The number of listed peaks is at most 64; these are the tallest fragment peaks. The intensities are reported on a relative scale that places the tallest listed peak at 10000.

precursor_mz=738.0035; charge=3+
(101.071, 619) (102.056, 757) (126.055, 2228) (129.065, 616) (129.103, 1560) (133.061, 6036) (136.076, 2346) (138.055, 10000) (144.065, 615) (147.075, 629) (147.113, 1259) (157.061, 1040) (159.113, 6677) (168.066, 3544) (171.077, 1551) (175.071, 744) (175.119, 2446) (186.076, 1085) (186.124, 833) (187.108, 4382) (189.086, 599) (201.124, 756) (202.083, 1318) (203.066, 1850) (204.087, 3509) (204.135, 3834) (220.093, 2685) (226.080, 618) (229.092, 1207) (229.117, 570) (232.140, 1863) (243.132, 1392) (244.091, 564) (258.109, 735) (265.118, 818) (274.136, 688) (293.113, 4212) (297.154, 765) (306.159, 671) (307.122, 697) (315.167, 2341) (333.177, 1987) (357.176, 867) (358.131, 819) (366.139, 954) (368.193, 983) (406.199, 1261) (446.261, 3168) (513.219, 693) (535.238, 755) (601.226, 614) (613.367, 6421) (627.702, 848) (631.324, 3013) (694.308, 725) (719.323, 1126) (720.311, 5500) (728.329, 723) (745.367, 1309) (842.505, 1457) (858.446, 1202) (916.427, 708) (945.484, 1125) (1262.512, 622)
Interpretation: SVSTSSPAGAAIASTSGASNNSSSN (0.90)
PTMs: none
Explained intensity: 24%
Backbone bonds with an ion: 6 of 24
From protein: Serine/threonine-protein kinase tousled-like 2 (TLK2, Q86UE8)
Protein positions: 748-772
Organism: Homo sapiens
Explained peaks: 133.061 is y1 | 220.093 is y2 | 307.122 is y3 | 187.108 is b2 | 274.136 is b3 | 916.427 is b11 | 202.083 is y2-H2O | 203.066 is y2-NH3 | 357.176 is b4-H2O | 159.113 is a2 | 297.154 is internal PAGA | 368.193 is internal PAGAA

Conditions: Source organism: Homo sapiens. Experimental condition: strain: HCT116 RAD21-mAID-mClover OsTIR1; material: chromatin-bound protein immunoprecipitate. Digestion: trypsin. The instrument used was Q Exactive. Fragments with a clear isotope pattern were recalculated as singly charged ions.